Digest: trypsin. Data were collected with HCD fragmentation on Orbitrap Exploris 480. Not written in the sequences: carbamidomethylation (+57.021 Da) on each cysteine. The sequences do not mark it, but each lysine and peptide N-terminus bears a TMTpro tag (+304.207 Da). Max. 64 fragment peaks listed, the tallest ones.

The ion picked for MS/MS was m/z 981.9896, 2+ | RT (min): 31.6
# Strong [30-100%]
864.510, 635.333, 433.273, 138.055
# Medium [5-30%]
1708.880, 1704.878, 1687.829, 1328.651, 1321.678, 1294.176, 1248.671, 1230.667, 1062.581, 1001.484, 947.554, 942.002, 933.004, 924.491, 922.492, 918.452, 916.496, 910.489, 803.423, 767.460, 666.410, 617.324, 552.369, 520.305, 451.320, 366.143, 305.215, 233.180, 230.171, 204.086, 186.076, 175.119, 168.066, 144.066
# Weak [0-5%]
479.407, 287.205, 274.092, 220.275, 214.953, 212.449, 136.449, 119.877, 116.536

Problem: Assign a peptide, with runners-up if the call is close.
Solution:
  QSDPADT(+79.97)PTNTK: almost certain, 99%

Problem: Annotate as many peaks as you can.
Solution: 305.215 -> whole tag; 433.273 -> b1; 451.320 -> y1; 520.305 -> b2; 552.369 -> y2; 617.324 -> b3-H2O; 635.333 -> b3; 666.410 -> y3; 767.460 -> y4; 803.423 -> b5; 864.510 -> y5; 918.452 -> b6; 933.004 -> prec-H3PO4^2+; 947.554 -> y6-H3PO4; 1001.484 -> b7-H3PO4; 1062.581 -> y7-H3PO4; 1230.667 -> y9-H3PO4; 1328.651 -> y9

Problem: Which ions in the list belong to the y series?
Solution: y1, y2, y3, y4, y5 and y9.

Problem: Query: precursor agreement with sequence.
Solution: The m/z calculates to 981.9869, so the error is +2.7 ppm.